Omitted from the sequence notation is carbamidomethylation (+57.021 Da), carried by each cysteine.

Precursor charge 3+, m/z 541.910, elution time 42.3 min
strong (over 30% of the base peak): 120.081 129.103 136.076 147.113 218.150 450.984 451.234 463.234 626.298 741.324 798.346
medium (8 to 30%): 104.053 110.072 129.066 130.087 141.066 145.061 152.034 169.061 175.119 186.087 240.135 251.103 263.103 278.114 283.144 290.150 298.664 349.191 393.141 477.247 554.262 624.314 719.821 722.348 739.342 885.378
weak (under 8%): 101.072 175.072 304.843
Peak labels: 147.113 -> y1 +K | 218.150 -> y2 +A | 349.191 -> y3 +M | 463.234 -> y4 +N | 626.298 -> y5 +Y | 741.324 -> y6 +D | 798.346 -> y7 +G | 885.378 -> y8 +S | 719.821 -> y12²⁺ | 186.087 -> b2 +GQ | 477.247 -> b4 +KY | 624.314 -> b5 +F | 739.342 -> b6 +D | 129.103 -> y1-H2O | 130.087 -> y1-NH3 | 169.061 -> b2-NH3 | 145.061 -> int SG | 263.103 -> int FD | 278.114 -> int YN | 393.141 -> int DYN | 554.262 -> int KYFD | 101.072 -> Imm-Q | 104.053 -> Imm-M | 120.081 -> Imm-F | 136.076 -> Imm-Y
Proposed peptide: GQKYFDSGDYNMAK (0.99)
PTMs: none; Formula: C71H102N18O24S; Calculated mass: 1622.7035 Da; Explained intensity: 77%; Observed mass: 1622.708 Da; Order not fixed by the main ion series: G1-Q2, K3-Y4

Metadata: Biological source: Homo sapiens. Conditions of this sample: strain: K562; material: cytoplasmic fraction; extract: total protein; method: nanoLC-MS/MS Q Exactive Plus, data-dependent; fraction: unfractionated. Digestion enzyme: trypsin. Fragmented by HCD.